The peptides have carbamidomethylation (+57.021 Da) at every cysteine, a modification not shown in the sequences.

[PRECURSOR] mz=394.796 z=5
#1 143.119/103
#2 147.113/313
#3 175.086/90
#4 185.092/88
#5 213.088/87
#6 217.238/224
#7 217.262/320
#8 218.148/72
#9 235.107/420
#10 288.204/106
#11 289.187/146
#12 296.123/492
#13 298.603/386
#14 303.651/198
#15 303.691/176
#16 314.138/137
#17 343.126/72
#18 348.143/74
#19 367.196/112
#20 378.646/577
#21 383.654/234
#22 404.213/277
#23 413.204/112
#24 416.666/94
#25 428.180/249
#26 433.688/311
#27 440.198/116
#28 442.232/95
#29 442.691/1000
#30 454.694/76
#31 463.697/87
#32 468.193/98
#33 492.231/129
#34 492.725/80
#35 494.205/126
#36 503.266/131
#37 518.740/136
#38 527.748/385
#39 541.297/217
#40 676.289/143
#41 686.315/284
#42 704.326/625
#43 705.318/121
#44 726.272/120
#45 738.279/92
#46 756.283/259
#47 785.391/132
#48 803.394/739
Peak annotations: 442.691 -> y10²⁺, 803.394 -> b7, 704.326 -> b6, 235.107 -> a2, 527.748 -> y12²⁺, 147.113 -> y1, 433.688 -> y10-H2O²⁺, 686.315 -> b6-H2O, 289.187 -> y3, 518.740 -> y12-H2O²⁺, 785.391 -> b7-H2O, 492.231 -> y11²⁺, 413.204 -> internal PDTV, 442.232 -> internal KPDT, 185.092 -> internal PD-CO, 213.088 -> internal PD, 218.148 -> y2
Candidates: {"DFKPDTVIAVGGGSALDAAK with a calcium ion in place of two protons (+37.947 Da); the site is not settled": 0.40, "another sequence or form": 0.60}

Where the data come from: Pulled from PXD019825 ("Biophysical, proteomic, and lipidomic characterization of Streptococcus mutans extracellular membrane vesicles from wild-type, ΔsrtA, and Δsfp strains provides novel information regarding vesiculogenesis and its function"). Sample species: Streptococcus mutans serotype C. Enzyme used for proteolysis: trypsin. Acquisition was done on Q Exactive HF.